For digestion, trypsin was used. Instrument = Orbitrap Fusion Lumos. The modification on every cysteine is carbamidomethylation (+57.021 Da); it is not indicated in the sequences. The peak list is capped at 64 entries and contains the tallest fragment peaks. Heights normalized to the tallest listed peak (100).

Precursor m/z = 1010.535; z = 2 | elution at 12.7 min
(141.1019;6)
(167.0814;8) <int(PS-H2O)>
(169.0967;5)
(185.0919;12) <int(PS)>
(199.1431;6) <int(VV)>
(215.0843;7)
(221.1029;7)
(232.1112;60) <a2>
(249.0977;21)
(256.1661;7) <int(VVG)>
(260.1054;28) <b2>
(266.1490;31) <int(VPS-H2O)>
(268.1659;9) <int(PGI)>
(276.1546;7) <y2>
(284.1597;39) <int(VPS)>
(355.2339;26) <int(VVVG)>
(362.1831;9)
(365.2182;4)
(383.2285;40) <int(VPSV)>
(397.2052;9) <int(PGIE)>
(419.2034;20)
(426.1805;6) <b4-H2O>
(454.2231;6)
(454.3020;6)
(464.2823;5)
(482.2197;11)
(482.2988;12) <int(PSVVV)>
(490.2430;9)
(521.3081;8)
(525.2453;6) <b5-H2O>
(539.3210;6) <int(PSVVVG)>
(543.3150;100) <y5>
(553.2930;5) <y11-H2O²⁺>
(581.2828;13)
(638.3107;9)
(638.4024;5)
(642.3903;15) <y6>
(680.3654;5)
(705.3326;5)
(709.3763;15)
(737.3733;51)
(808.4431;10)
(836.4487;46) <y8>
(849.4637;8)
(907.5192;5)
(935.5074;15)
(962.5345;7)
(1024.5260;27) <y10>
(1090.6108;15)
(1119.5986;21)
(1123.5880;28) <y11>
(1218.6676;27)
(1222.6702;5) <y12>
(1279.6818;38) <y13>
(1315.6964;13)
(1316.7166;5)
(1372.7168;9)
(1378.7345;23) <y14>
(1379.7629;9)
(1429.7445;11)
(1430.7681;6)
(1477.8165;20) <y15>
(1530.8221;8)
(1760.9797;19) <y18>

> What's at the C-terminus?
Lysine, symbol K.

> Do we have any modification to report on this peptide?
None.

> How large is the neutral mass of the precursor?
By the relation M = (m/z − 1.00728) × 2, M is 2019.055 Da.

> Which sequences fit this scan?
CVPSVVVGVVGMGHVPGIEK
Match confidence: 0.99